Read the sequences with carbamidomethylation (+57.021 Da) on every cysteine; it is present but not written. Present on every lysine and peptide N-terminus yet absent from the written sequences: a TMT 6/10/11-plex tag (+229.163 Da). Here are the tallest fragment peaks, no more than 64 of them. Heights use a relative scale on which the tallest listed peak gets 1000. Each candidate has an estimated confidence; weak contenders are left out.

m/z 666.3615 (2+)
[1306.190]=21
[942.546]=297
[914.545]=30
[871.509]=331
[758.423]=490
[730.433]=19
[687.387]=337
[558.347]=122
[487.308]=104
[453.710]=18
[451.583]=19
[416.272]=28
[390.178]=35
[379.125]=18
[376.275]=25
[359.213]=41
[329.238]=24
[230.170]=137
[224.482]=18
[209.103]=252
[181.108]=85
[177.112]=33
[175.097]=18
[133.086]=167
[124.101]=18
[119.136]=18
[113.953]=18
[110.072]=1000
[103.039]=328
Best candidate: VSAAEALAHAY (99%)
Formula: C57[13C]4H95N14[15N]O18
Mass error: +0.0 ppm
Intensity explained: 81%
Cleavages seen: 8 of 10
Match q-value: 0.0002
Observed mass: 1330.708 Da
Residues the ladder does not order: H9-Y11
Annotation: 110.07: Imm-H, 181.11: AH-CO internal, 209.10: AH internal, 230.17: tag ion, 329.24: b(1), 390.18: y(3), 416.27: b(2), 487.31: b(3), 558.35: b(4), 687.39: b(5), 730.43: a(6), 758.42: b(6), 871.51: b(7), 914.55: a(8), 942.55: b(8)

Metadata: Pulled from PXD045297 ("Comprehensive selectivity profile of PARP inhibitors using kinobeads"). Sample organism: Homo sapiens. The sample: material: lysate mix of HEK293, K-562, HepG2 cells and placenta; method: kinobeads pull-down, TMT labelled. The proteins underwent trypsin digestion.